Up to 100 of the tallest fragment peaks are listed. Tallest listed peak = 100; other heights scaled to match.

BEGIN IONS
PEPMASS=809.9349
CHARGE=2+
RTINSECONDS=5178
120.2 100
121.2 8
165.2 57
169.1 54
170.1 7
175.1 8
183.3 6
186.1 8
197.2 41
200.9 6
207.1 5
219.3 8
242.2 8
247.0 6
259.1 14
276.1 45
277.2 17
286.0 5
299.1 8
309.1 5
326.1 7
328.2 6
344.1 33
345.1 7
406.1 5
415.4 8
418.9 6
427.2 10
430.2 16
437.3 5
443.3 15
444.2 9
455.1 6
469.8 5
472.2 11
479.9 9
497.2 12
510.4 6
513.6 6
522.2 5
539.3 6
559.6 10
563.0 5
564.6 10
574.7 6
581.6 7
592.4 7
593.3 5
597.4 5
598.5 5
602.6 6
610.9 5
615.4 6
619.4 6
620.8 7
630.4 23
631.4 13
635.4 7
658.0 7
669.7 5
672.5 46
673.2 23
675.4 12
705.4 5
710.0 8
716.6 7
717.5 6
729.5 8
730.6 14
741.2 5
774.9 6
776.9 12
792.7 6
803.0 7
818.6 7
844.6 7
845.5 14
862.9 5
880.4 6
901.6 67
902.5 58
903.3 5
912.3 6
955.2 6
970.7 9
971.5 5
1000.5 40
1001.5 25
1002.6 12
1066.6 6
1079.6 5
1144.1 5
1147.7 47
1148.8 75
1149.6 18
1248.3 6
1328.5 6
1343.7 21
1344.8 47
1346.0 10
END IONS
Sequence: FQPVFVGDVAEAIAR (prob. 99%)
PTMs: none
Chemical formula: C75H115N19O21
Calculated mass: 1617.8515 Da
Precursor error: +2.3 ppm
Matched intensity: 28%
Bond coverage: 10 of 14
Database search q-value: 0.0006
Residues the ladder does not order: F1-Q2, P3-V4, A12-A14
Peak assignments:
y1: 175.1
y4: 430.2
y5: 559.6
y6: 630.4
y7: 729.5
y8: 844.6
y9: 901.6
y10: 1000.5
y11: 1147.7
y13: 1343.7
y13(2+): 672.5
b2: 276.1
b4: 472.2
b5: 619.4
b2-NH3: 259.1
b4-NH3: 455.1
y10 13C: 1001.5

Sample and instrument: Sample origin: Methylorubrum extorquens PA1. Conditions of this sample: strain: PA1; material: bacterial cells. Protein cleavage by trypsin. Fragmentation: HCD; instrument: Orbitrap Fusion. The fragment scans are low resolution (about ±0.5 m/z).